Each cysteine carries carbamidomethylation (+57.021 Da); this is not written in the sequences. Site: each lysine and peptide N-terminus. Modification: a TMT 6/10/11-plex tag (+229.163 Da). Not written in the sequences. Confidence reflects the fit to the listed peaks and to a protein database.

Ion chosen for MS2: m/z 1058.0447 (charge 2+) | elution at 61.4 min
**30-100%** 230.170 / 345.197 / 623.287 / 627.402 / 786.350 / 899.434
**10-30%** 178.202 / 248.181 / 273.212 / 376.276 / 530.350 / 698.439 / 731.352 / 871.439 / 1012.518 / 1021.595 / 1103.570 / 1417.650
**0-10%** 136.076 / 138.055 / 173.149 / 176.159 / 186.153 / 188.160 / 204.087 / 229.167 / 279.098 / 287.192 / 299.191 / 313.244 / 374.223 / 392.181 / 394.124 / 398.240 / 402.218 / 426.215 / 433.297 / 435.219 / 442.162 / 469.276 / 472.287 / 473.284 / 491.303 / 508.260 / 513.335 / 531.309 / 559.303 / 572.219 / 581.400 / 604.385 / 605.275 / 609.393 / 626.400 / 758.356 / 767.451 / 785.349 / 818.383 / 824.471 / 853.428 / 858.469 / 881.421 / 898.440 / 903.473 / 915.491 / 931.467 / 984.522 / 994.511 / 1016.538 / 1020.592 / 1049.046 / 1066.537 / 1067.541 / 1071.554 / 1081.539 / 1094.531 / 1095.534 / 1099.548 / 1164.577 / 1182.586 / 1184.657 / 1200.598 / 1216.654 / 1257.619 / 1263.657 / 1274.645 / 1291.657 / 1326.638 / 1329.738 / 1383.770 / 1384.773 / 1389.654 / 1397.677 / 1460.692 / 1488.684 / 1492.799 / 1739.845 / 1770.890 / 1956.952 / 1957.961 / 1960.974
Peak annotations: y1+ +K at 376.28, y2+ +G at 433.30, y3+ +P at 530.35, y4+ +P at 627.40, y5+ +A at 698.44, y6+ +C at 858.47, y7+ +G at 915.49, y8+ +T at 1016.54, y9+ +S at 1103.57, y10+ +L at 1216.65, y11+ +I at 1329.74, y12+ +Y at 1492.80, y14+ +YD at 1770.89, b1+ +N(deam) at 345.20, b2+ +Y at 508.26, b3+ +D at 623.29, b4+ +Y at 786.35, b5+ +I at 899.43, b6+ +L at 1012.52, b7+ +S at 1099.55, b8+ +T at 1200.60, b9+ +G at 1257.62, b10+ +C at 1417.65, b11+ +A at 1488.68, y4-H2O+ at 609.39, b3-H2O+ at 605.28, b5-H2O+ at 881.42, b6-H2O+ at 994.51, b7-H2O+ at 1081.54, b8-H2O+ at 1182.59, a4+ at 758.36, a5+ at 871.44, a6+ at 984.52, a7+ at 1071.55, a10+ at 1389.65, a11+ at 1460.69, precursor-H2O++ at 1049.05, int YD at 279.10, int DYI at 392.18, int YDY at 442.16, Y immonium at 136.08, whole tag at 230.17
Assignment: N(deam)YDYILSTGCAPPGK 99%
Monoisotopic mass: 2114.0760 Da
Protein: Glycine N-methyltransferase (Gnmt, Q9QXF8)
Species: Mus musculus
Precursor neutral mass: 2114.075 Da
Order taken from the database: none

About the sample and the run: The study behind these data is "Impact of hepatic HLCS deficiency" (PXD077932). Sampled organism(s): Mus musculus. Sample details: run type: fraction series; material: liver; genotype: Hlcs floxed; time: 24 h fasted; tmt mix: eGFP-injected control and iCre-injected Hlcs liver knockout; fraction: 3. The proteins had been digested by trypsin. MS instrument: Orbitrap Fusion Lumos | fragmentation: HCD.